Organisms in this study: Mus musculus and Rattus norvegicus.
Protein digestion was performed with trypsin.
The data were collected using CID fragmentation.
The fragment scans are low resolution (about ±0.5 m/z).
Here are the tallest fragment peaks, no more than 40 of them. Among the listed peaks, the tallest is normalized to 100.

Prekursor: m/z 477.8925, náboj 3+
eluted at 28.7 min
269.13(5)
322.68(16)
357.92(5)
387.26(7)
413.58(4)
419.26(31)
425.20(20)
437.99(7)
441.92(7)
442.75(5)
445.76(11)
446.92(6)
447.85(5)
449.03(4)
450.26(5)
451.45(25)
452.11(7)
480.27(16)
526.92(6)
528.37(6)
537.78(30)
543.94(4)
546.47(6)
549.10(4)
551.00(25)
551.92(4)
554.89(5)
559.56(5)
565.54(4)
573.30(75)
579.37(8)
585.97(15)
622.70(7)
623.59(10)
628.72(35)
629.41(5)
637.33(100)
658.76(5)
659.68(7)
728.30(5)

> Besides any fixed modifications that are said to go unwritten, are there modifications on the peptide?
No, nothing to report.

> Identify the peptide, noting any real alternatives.
GTQADWESPERR, 99%

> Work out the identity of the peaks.
322.68 is y_5(2+), 387.26 is y_6(2+), 480.27 is y_7(2+), 537.78 is y_8(2+), 573.30 is y_9(2+), 637.33 is y_10(2+), 425.20 is y_10(3+), 551.00 is b_10(2+), 269.13 is b_3-18

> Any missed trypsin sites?
The sequence shows 1: after R11.

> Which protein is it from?
Voltage-dependent R-type calcium channel subunit alpha-1E (Cacna1e, Q61290, Mus musculus), residues 2066 to 2077 (shared; other genes: 1).

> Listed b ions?
b10.